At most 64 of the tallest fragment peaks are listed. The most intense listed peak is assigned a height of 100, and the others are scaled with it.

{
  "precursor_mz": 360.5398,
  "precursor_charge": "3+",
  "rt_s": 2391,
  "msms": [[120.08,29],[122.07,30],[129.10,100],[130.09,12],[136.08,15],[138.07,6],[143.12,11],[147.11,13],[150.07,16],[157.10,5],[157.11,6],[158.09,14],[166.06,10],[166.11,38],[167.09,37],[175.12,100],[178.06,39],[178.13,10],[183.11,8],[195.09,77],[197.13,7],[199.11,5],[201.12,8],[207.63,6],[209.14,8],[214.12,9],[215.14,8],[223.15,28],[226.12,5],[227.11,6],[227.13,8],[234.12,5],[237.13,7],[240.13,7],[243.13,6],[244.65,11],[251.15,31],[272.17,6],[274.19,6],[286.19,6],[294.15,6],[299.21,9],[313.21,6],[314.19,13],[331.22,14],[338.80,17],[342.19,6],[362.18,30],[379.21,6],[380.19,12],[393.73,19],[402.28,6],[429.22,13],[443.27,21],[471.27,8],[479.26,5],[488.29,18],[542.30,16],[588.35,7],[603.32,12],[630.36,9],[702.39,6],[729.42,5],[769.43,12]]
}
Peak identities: 175.12 (y1); 331.22 (y2); 166.11 (y2 2+); 393.73 (y7 2+); 443.27 (y8 2+); 195.09 (b2); 294.15 (b3); 157.11 (y1-H2O); 158.09 (y1-NH3); 313.21 (y2-H2O); 314.19 (y2-NH3); 429.22 (y3-NH3); 542.30 (y4-NH3); 769.43 (y7-NH3); 167.09 (a2); 214.12 (internal VGG)
Putative peptide: GHVGGIIDRR, 0.99
PTMs: none | Monoisotopic mass: 1078.5996 Da | Backbone bonds with an ion: 4 of 9 | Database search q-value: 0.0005 | Observed mass: 1078.598 Da
Probable second peptide in the scan: HIEVDGQKR/3 at m/z 361.20, with 251.15 (b2); 380.19 (b3); 479.26 (b4); 488.29 (y4); 603.32 (y5); 702.39 (y6)

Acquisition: Enzyme: trypsin. Spectra were recorded on Q Exactive using HCD fragmentation.